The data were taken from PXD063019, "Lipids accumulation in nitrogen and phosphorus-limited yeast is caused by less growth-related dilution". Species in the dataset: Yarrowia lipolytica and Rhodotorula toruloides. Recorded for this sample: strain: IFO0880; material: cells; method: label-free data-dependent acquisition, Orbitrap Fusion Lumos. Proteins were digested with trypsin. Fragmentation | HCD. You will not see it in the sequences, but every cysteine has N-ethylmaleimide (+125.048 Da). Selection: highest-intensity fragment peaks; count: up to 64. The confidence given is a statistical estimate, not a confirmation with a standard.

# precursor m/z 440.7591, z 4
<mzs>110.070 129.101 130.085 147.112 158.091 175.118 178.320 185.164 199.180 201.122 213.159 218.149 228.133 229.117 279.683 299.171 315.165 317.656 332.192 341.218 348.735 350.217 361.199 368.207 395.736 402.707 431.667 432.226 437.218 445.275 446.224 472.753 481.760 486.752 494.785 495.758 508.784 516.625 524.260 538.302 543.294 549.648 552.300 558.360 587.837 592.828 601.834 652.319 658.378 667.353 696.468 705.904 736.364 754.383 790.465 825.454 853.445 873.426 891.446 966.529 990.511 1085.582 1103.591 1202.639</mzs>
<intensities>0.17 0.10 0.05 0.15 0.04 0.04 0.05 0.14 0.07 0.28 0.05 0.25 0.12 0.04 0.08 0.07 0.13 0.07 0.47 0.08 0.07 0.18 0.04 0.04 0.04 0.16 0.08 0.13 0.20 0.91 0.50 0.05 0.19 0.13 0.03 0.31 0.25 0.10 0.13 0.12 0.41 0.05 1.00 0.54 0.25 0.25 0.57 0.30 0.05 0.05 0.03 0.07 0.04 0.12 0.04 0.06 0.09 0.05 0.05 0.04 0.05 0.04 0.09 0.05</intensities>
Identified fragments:
- 110.070: H immonium
- 129.101: y1-H2O
- 130.085: y1-NH3
- 147.112: y1
- 185.164: a2
- 201.122: y2-NH3
- 213.159: b2
- 218.149: y2
- 228.133: int NL
- 279.683: y5++
- 299.171: int INA
- 315.165: y3-NH3
- 332.192: y3
- 341.218: int IIN
- 350.217: b3
- 395.736: b7++
- 445.275: y4
- 508.784: b9++
- 516.625: y14+++
- 543.294: b10-H2O++
- 549.648: y15+++
- 552.300: b10++
- 558.360: y5
- 592.828: b11-H2O++
- 601.834: b11++
- 658.378: b12++
- 705.904: y13++
- 790.465: b7
- 1085.582: b10-H2O
- 1103.591: b10
Proposed peptide: LVHGNLRPESVIINAK
Probability correct: 0.99
Also possible: none found
PTMs: none
Molecular formula: C78H134N24O22
Theoretical neutral mass: 1759.0105 Da
Intensity explained: 65%
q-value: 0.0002
Measured neutral mass: 1759.007 Da